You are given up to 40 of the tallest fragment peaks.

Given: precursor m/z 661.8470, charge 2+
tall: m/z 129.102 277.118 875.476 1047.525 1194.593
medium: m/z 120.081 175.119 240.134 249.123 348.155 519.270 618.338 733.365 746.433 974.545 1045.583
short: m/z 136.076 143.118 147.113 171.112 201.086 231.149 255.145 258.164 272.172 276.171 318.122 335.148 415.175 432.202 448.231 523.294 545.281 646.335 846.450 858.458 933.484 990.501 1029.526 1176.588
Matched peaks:
mz,ion
120.08,immonium F
175.12,y1
255.15,y2-17
272.17,y2
276.17,b2
415.18,y3-17
432.20,y3
545.28,y4
646.34,y5
733.37,y6
846.45,y7
933.48,y8
990.50,y9
1047.53,y10
1176.59,y11-18
1194.59,y11
Assignment: KFGGSLSTIC(+57.02)PR
Posterior probability: 99%
Modified residues: carbamidomethylation on C10 | Molecular formula: C57H95N17O17S | Monoisotopic mass: 1321.6813 Da | Error: -1.4 ppm | Explained intensity: 38% | Bonds covered: 11 of 11 | Observed mass: 1321.679 Da

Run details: Conditions of this sample: run type: standard. Tandem mass spectra were obtained by HCD. The peptides are synthetic standards.